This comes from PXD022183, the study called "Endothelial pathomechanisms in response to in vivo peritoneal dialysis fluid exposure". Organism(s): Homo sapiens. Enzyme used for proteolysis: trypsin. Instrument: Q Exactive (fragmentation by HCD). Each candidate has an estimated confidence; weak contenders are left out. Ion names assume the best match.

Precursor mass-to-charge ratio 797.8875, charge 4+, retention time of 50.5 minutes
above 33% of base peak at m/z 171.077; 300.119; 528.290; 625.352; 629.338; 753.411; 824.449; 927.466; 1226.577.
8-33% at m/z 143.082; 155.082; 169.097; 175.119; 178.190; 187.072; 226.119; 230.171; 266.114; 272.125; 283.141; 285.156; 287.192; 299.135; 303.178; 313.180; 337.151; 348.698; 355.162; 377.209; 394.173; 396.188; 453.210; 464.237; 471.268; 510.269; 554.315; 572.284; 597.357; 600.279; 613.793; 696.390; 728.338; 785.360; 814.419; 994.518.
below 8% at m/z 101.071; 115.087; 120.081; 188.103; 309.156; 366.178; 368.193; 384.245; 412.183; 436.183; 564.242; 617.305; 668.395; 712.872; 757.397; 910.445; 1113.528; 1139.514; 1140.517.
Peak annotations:
  175.119 y1
  303.178 y3
  471.268 y5
  528.290 y6
  629.338 y7
  757.397 y8
  814.419 y9
  927.466 y10
  464.237 y10++
  1113.528 y12
  1226.577 y13
  613.793 y13++
  287.192 b1
  384.245 b2
  554.315 b4
  625.352 b5
  696.390 b6
  753.411 b7
  824.449 b8
  994.518 b10
  910.445 y10-NH3
  597.357 a5
  668.395 a6
  115.087 internal AA-CO
  143.082 internal AA
  155.082 internal GP
  169.097 internal PA
  171.077 internal P[Oxidation]G
  187.072 internal GE
  226.119 internal PQ
  283.141 internal GPQ
  299.135 internal P[Oxidation]GQ
  300.119 internal GEP[Oxidation]
  355.162 internal PAGE
  396.188 internal P[Oxidation]GPQ
  453.210 internal P[Oxidation]GPQG
  600.279 internal P[Oxidation]GPQGF
  101.071 immonium Q
  120.081 immonium F
  230.171 tag ion
Best candidate: [TMT6plex]-GPP[Oxidation]GAAGAP[Oxidation]GPQGFQGPAGEP[Oxidation]GEP[Oxidation]GQTGPAGAR
Confidence: 0.70
Measured neutral mass: 3187.521 Da